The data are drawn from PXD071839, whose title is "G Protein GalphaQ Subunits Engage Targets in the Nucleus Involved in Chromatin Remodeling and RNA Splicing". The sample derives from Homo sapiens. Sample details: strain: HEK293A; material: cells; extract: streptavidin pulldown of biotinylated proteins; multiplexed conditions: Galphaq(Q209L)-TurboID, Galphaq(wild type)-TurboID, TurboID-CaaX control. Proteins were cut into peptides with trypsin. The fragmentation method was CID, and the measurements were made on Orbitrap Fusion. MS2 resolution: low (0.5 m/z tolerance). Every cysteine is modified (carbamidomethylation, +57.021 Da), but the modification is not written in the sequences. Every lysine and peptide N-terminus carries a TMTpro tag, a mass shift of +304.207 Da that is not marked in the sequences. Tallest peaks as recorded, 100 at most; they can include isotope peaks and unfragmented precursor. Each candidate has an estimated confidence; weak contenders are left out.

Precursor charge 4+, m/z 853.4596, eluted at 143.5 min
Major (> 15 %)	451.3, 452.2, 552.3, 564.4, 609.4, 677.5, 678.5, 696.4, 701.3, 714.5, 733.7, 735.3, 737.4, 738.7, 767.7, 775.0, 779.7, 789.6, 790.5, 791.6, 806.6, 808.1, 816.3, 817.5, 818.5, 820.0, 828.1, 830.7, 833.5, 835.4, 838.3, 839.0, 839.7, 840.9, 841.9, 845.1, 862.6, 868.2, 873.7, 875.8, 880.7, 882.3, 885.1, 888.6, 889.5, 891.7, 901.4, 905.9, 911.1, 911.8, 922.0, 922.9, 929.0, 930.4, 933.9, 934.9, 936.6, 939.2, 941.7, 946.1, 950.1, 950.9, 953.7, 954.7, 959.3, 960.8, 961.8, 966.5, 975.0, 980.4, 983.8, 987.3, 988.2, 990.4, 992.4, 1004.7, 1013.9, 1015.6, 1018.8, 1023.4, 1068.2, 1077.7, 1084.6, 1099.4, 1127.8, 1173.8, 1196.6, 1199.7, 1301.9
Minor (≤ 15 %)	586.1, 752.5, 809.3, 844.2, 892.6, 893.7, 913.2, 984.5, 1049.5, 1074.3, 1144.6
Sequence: SATLLYDQPLQVFTGSSSSSDLISGTK (prob. 99%)
Chemical formula: C138[13C]14H246N32[15N]4O51
Precursor mass error: -0.6 ppm
Bonds covered: 12 of 26
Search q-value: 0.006
From protein: Erbin (ERBIN, Q96RT1)
Species: Homo sapiens
Explained peaks: y1 at 451.3; y1 13C at 452.2; y2 at 552.3; b3 at 564.4; y3 at 609.4; b4 at 677.5; y4 at 696.4; b5 at 790.5; y14 2+ at 816.3; y16 2+ at 939.2; b14 2+ at 941.7; b8 at 1196.6; b22 2+ at 1301.9